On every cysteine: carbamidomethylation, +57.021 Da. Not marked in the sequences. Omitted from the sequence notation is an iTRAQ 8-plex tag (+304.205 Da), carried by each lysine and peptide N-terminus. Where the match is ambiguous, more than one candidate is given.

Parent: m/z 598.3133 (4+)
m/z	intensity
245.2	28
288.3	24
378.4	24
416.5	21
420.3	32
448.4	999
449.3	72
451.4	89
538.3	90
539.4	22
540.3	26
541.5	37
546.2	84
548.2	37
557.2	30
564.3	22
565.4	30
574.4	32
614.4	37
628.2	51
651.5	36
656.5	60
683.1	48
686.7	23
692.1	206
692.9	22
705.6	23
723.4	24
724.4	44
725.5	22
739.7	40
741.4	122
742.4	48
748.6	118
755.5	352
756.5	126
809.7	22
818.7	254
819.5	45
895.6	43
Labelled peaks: 451.4 y1, 538.3 y2, 651.5 y3, 895.6 y5, 448.4 y5^2, 540.3 y7^2, 705.6 y10^2, 818.7 y12^2, 420.3 b1, 755.5 b4, 656.5 b9^2, 692.1 b10^2, 748.6 b11^2, 574.4 b3-H2O, 564.3 a3, 539.4 y2 M+1, 756.5 b4 M+1
Peptide: DTAYPETNDAIPM(ox)ISK, probability 0.99
Mods: oxidation on M13; Chemical formula: C90[13C]14H168N24[15N]2O35S; Monoisotopic mass: 2389.2297 Da; Mass error: -2.3 ppm; Cleavages seen: 9 of 15; Neutral mass: 2389.224 Da; Order not shown by the fragments: T2-Y4, P5-E6, T7-D9, P12-M13

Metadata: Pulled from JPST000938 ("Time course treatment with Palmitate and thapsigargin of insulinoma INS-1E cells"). Sample origin: Rattus rattus. The peptides come from proteins digested with trypsin. Which instrument and fragmentation? LTQ Orbitrap Velos and CID. Fragment tolerance: 0.5 m/z.